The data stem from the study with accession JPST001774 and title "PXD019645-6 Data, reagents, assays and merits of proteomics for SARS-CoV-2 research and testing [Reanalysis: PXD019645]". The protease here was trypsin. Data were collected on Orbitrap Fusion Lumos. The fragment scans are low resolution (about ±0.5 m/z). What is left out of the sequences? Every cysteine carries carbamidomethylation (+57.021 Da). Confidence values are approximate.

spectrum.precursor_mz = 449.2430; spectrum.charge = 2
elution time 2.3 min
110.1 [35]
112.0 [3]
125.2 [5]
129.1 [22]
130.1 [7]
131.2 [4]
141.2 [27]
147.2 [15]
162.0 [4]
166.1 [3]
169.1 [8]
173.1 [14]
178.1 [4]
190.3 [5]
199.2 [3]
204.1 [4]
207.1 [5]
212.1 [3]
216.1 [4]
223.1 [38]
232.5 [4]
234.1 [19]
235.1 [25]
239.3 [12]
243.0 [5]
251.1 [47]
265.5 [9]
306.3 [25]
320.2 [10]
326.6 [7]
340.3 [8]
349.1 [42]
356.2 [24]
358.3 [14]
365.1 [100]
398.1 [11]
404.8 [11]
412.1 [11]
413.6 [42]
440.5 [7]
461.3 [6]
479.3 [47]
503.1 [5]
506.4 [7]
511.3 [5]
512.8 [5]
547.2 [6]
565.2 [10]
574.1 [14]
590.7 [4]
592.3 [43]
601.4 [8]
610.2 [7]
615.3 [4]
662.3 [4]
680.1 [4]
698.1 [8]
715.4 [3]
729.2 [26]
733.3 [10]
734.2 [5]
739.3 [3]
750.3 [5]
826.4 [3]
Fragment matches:
- y1+, 147.2
- y2+, 234.1
- y5+, 479.3
- y6+, 592.3
- y7+, 729.2
- y7++, 365.1
- y8+, 826.4
- y8++, 413.6
- b2+, 169.1
- b3+, 306.3
- b5+, 506.4
- y1-H2O+, 129.1
- y2-H2O+, 216.1
- y5-H2O+, 461.3
- b8-H2O+, 733.3
- a2+, 141.2
- imm. H, 110.1
- b8-H2O+ iso1, 734.2
Leading candidate: APHLSGTSK
Estimated probability: 0.99
Mods: none | Formula: C38H64N12O13 | Monoisotopic mass: 896.4716 Da | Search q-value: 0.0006